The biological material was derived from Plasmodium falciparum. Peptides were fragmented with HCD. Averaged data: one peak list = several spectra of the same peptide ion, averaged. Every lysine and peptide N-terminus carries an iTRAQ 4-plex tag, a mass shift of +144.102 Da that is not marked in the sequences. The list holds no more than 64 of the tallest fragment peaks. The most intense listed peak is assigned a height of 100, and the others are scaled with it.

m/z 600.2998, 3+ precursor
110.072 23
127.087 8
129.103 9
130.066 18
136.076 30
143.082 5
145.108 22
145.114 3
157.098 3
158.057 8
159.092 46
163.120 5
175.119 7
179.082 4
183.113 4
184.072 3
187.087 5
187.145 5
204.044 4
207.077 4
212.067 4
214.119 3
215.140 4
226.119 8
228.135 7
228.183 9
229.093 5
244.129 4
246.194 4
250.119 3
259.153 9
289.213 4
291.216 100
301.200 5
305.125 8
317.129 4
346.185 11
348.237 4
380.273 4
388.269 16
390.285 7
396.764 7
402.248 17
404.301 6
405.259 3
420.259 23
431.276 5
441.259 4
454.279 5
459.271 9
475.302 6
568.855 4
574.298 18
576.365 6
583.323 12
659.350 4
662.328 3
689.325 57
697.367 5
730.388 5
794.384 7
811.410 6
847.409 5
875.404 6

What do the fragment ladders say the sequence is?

The precursor has m/z 600.2998 and charge 3+, which gives a neutral mass of 1797.878 Da.

For the y series, read from the C-terminus and start from water plus a proton (19.018):
y1 291.216: +272.198 = K(+144.10)
y2 420.259: +129.043 = E
y3 583.323: +163.064 = Y
y4 697.367: +114.044 = N
y5 811.410: +114.043 = N
From the final y ion to the whole peptide (MH+): 987.47 = unidentified residues

b ladder, starting at 1.007 for a proton, read from the N-terminus:
b1 259.153: +258.146 = N with the terminal +144.10
b2 346.185: +87.032 = S
b3 459.271: +113.086 = L/I
b4 574.298: +115.027 = D
b5 689.325: +115.027 = D
b6 875.404: +186.079 = W

Given the precursor mass, the b ion at 875.404 and the y ion at 811.410 break bonds that are 113.08 apart: L/I

Peptide match NSIDDWLNNYEK; calc. mass 1797.878 Da. The ladders do not distinguish L from I.

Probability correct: 99%
Marked peaks: 136.076 imm(Y), 145.108 cleaved tag, 159.092 imm(W), 228.135 int. LN, 229.093 int. NN, 259.153 b1, 291.216 y1, 346.185 b2, 402.248 y2-H2O, 420.259 y2, 431.276 a3, 441.259 b3-H2O, 459.271 b3, 574.298 b4, 583.323 y3, 689.325 b5, 697.367 y4, 794.384 y5-NH3, 811.410 y5, 847.409 a6, 875.404 b6